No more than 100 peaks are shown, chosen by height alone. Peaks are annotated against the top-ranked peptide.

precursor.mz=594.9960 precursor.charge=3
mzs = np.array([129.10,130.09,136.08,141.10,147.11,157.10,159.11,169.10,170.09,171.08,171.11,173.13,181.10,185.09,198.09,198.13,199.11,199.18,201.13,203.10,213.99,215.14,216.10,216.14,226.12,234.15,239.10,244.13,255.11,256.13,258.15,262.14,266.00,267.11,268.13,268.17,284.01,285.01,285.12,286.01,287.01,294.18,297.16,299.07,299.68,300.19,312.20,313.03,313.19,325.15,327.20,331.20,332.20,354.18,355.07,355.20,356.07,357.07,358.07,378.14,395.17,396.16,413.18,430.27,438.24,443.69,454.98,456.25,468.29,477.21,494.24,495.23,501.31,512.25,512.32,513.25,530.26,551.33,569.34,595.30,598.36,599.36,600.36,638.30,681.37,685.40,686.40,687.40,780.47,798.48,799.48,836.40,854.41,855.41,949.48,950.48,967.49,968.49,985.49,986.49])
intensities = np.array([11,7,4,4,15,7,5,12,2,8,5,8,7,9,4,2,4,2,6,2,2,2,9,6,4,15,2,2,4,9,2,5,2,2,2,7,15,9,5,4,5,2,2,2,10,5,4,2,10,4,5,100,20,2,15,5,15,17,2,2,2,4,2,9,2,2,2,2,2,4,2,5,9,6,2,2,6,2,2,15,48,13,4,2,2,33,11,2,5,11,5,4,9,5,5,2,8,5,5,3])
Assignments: 147.11 y1, 234.15 y2, 331.20 y3, 430.27 y4, 501.31 y5, 598.36 y6, 299.68 y6(2+), 685.40 y7, 798.48 y8, 216.10 b3, 530.26 b6, 985.49 b11, 129.10 y1-H2O, 130.09 y1-NH3, 216.14 y2-H2O, 313.19 y3-H2O, 157.10 y3-H2O(2+), 780.47 y8-H2O, 198.09 b3-H2O, 285.12 b4-H2O, 413.18 b5-H2O, 512.25 b6-H2O, 854.41 b10-H2O, 967.49 b11-H2O, 141.10 int PA-CO, 169.10 int PA, 171.11 int AV, 173.13 int LS-CO, 181.10 int PT-H2O, 185.09 int SP, 199.11 int PT, 201.13 int LS, 215.14 int TL, 226.12 int VGS-H2O, 244.13 int VGS, 256.13 int SPA, 268.17 int PAV, 294.18 int PTL-H2O, 312.20 int PTL, 355.20 int SPAV, 300.19 y6(2+)+i, 332.20 y3+i, 599.36 y6+i, 600.36 y6+2i, 686.40 y7+i, 687.40 y7+2i, 799.48 y8+i, 855.41 b10-H2O+i, 968.49 b11-H2O+i, 986.49 b11+i
Possible sequences:
* GGTSQVGSPTLLSPAVPSK: 99%
Monoisotopic mass: 1781.9523 Da
Precursor mass error: +7.8 ppm
Matched intensity: 71%
Protein's organism: Homo sapiens
Stretches of unproven order: G1-T3, S4-V6, G7-L11

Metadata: Organism of origin: Homo sapiens. Protein cleavage by trypsin. The fragmentation method was HCD.